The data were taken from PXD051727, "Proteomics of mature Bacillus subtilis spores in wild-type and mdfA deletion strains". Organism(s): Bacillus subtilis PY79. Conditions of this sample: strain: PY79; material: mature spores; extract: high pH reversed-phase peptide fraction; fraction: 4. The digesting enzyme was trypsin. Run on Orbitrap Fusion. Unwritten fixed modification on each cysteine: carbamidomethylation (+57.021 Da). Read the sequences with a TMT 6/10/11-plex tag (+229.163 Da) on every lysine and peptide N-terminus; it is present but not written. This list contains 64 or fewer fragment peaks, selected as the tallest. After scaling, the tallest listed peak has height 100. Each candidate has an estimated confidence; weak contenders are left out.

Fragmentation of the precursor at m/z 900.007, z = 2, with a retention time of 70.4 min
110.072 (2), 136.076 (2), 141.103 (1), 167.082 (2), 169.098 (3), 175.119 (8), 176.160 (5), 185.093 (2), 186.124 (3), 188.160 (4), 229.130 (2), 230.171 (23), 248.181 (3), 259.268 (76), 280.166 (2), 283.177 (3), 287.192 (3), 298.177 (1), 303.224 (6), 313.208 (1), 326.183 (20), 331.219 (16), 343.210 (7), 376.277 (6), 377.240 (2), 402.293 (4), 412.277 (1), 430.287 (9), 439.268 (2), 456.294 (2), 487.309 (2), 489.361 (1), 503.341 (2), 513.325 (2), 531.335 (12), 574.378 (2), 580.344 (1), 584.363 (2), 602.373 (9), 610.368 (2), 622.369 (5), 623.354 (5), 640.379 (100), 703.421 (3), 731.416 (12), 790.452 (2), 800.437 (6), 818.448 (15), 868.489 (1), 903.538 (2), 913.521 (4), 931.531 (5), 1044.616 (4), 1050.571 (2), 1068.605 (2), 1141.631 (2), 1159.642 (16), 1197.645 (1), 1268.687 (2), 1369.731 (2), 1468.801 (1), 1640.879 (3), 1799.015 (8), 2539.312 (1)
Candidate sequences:
1. TVTAESILDPSLPAR - likely
2. TVTAESLLDPSLPAR - unlikely
Neutral mass: 1797.999 Da
Peaks accounted for for the first candidate: 175.119 y1 +R | 343.210 y3 +PA | 456.294 y4 +L | 640.379 y6 +PS | 868.489 y8 +LD | 1068.605 y10 +SI | 1197.645 y11 +E | 1268.687 y12 +A | 1369.731 y13 +T | 1468.801 y14 +V | 331.219 b1 +T | 430.287 b2 +V | 531.335 b3 +T | 602.373 b4 +A | 731.416 b5 +E | 818.448 b6 +S | 931.531 b7 +I | 1044.616 b8 +L | 1159.642 b9 +D | 229.130 y2-17 | 326.183 y3-17 | 439.268 y4-17 | 622.369 y6-18 | 623.354 y6-17 | 412.277 b2-18 | 513.325 b3-18 | 584.363 b4-18 | 800.437 b6-18 | 913.521 b7-18 | 1141.631 b9-18 | 303.224 a1 | 402.293 a2 | 503.341 a3 | 574.378 a4 | 703.421 a5 | 790.452 a6 | 903.538 a7 | 1799.015 p | 141.103 int PA-28 | 167.082 int PS-18 | 169.098 int PA | 185.093 int PS | 280.166 int PSL-18 | 298.177 int PSL | 230.171 intact tag